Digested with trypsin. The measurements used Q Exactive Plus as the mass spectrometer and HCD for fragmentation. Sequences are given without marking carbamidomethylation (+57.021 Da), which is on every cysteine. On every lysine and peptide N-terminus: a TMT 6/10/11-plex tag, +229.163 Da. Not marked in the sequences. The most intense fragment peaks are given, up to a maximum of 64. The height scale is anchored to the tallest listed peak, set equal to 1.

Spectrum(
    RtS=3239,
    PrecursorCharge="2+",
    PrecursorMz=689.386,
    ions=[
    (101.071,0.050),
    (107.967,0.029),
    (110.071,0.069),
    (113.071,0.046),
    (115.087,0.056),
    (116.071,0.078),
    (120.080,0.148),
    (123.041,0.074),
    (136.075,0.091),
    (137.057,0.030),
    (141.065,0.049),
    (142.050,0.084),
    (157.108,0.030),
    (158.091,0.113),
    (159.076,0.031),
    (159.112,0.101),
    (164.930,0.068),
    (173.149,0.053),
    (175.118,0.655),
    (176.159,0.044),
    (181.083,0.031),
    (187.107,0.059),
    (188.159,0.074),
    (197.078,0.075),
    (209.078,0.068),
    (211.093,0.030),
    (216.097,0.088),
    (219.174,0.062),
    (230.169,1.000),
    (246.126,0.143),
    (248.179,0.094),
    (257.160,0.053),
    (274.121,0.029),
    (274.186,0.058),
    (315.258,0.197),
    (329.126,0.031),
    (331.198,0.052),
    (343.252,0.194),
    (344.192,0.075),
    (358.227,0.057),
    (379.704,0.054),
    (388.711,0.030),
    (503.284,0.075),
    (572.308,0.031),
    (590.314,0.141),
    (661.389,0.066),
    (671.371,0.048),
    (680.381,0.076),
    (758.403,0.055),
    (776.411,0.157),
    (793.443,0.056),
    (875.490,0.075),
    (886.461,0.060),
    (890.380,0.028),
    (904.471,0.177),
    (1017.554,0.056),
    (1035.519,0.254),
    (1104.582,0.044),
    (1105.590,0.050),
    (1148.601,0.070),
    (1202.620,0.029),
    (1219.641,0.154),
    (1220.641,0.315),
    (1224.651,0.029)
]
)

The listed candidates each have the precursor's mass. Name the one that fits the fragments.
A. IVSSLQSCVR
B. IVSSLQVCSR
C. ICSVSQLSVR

Option C: ICSVSQLSVR.

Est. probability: 99%
Fragment matches:
mz,ion
101.071,imm. Q
157.108,y1-18
158.091,y1-17
175.118,y1
230.169,whole tag
257.160,y2-17
274.186,y2
315.258,a1
343.252,b1
344.192,y3-17
503.284,b2
572.308,b3-18
590.314,b3
671.371,b4-18
680.381,precursor-18^2+
758.403,b5-18
776.411,b5
875.490,y8
886.461,b6-18
904.471,b6
1017.554,b7
1035.519,y9
1104.582,b8
1105.590,b8 iso1